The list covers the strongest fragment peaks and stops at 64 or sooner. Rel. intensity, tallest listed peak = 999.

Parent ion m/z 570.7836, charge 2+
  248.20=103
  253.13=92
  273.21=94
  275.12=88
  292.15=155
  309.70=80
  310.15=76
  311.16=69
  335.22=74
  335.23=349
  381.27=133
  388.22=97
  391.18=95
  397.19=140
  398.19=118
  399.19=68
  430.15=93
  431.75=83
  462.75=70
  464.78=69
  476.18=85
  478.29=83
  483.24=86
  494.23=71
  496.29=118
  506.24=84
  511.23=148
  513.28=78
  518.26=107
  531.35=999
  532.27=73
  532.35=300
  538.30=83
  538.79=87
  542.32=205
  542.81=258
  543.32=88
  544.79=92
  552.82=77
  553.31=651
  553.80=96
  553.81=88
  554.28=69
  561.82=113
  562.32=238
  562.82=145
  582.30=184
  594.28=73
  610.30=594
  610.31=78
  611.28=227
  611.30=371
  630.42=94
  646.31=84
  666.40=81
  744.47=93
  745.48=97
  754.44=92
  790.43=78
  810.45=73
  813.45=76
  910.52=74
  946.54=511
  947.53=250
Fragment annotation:
y2: 248.20
y3: 335.23
y5: 531.35
y6: 630.42
y7: 744.47
y9: 946.54
y10++: 542.32
b3: 310.15
b4: 397.19
b5: 511.23
b6: 610.30
y5-H2O: 513.28
y8-H2O: 813.45
y9-H2O++: 464.78
b3-H2O: 292.15
b5-NH3: 494.23
a5: 483.24
a6: 582.30
precursor-H2O++: 561.82
y5 isotope: 532.27
y9 isotope: 947.53
Putative IDs: {"GHDSNVPVSTK": "very high"}
PTMs: none; Monoisotopic mass: 1139.5571 Da; Precursor error: -3.9 ppm; Share of listed intensity explained: 46%; Backbone bonds with an ion: 8 of 10; Protein's organism: Saccharomyces cerevisiae; Observed mass: 1139.553 Da; Peptide ends: one end was not made by the enzyme; Stretches of unproven order: P7-V8, T10-K11

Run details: The sample comes from Saccharomyces cerevisiae. Vacuoles isolated from stationary-phase yeast cells; label-free LC-MS/MS acquired on Orbitrap Eclipse and timsTOF Pro for cross-validation. Sample conditions: strain: BY4741; material: isolated vacuoles; genotype: wild type; time: stationary phase. The sample was digested using trypsin. Fragment m/z values are accurate only to about 0.5.